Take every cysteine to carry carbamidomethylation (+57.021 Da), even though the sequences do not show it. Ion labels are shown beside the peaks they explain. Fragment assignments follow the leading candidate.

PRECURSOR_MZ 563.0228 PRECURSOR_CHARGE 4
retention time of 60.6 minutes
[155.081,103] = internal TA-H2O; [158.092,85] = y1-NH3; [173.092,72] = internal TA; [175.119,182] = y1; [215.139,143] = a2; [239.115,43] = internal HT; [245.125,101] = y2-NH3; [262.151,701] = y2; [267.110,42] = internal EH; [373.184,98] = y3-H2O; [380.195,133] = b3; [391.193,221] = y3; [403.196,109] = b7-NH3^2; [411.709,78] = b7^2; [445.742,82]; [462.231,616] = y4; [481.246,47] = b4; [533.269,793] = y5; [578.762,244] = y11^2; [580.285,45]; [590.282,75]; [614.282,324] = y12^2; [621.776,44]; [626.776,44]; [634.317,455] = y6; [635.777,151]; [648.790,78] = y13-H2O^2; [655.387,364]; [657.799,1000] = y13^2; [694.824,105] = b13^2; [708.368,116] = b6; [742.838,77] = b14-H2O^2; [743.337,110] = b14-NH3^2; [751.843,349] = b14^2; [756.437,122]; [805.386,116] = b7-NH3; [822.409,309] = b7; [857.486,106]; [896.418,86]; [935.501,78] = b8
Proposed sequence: LEHTINNLSASGENLTAAESR + a sodium ion in place of a proton (+21.982 Da) (site open)
Assignment confidence: good
Source protein: Flagellin (hag, P02968); Protein positions: 242-262; Neutral mass: 2248.062 Da

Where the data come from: Species in the dataset: Escherichia coli and Bacillus subtilis subsp. subtilis 6051-HGW. Cleaved with trypsin. The fragmentation method was HCD, and the measurements were made on Q Exactive Plus.